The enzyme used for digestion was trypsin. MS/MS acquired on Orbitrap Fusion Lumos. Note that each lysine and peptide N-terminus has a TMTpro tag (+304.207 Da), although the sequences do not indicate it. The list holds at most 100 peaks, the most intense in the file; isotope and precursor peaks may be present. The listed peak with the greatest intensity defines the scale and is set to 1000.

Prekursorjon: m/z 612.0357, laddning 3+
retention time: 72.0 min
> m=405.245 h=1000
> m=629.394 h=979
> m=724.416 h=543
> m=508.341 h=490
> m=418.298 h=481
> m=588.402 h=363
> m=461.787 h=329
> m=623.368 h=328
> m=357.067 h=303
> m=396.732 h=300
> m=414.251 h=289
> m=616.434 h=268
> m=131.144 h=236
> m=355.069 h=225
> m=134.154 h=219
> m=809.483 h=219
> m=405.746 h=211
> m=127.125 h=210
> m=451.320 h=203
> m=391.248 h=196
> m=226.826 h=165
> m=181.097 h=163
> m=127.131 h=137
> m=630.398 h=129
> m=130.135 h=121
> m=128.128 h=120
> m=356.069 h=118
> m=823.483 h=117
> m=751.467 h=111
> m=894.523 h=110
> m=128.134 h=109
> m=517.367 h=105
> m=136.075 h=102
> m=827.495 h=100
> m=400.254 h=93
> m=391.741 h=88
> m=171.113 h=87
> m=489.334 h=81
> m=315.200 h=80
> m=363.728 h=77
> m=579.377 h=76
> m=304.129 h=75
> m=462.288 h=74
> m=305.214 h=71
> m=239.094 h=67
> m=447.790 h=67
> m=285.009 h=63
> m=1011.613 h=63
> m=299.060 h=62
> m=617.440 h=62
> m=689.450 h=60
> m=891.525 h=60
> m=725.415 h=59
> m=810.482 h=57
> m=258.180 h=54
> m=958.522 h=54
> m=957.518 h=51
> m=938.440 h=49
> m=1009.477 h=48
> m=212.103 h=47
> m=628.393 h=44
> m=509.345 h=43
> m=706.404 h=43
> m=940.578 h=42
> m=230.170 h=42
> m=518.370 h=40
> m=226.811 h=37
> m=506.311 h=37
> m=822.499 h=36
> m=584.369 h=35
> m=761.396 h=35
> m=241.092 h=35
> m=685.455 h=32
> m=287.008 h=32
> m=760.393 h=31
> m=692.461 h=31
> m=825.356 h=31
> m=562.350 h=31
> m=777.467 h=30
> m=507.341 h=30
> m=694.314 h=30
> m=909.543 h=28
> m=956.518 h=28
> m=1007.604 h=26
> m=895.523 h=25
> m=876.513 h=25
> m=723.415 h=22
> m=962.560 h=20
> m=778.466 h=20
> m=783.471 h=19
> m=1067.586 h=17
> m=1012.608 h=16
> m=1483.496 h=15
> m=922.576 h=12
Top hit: LPNPTLAVTDGK
Confidence in the match: near certain
Next best: none in contention
Modifications: only the fixed ones
Molecular formula: C70[13C]14H142N16[15N]4O24
Theoretical neutral mass: 1833.0857 Da
Explained intensity: 45%
Bonds covered: 9 of 11
Residues whose order the peaks leave open: P2-N3, P4-T5
Assigned peaks: 451.320 [y1+]; 508.341 [y2+]; 623.368 [y3+]; 724.416 [y4+]; 823.483 [y5+]; 894.523 [y6+]; 1007.604 [y7+]; 418.298 [b1+]; 629.394 [b3+]; 827.495 [b5+]; 940.578 [b6+]; 1011.613 [b7+]; 706.404 [y4-H2O+]; 876.513 [y6-H2O+]; 809.483 [b5-H2O+]; 922.576 [b6-H2O+]; 305.214 [intact tag]; 127.125 [tag reporter]; 127.131 [tag reporter]; 128.128 [tag reporter]; 128.134 [tag reporter]; 130.135 [tag reporter]; 131.144 [tag reporter]; 134.154 [tag reporter]; 509.345 [y2+ M+1]; 630.398 [b3+ M+1]; 725.415 [y4+ M+1]; 810.482 [b5-H2O+ M+1]; 895.523 [y6+ M+1]; 1012.608 [b7+ M+1]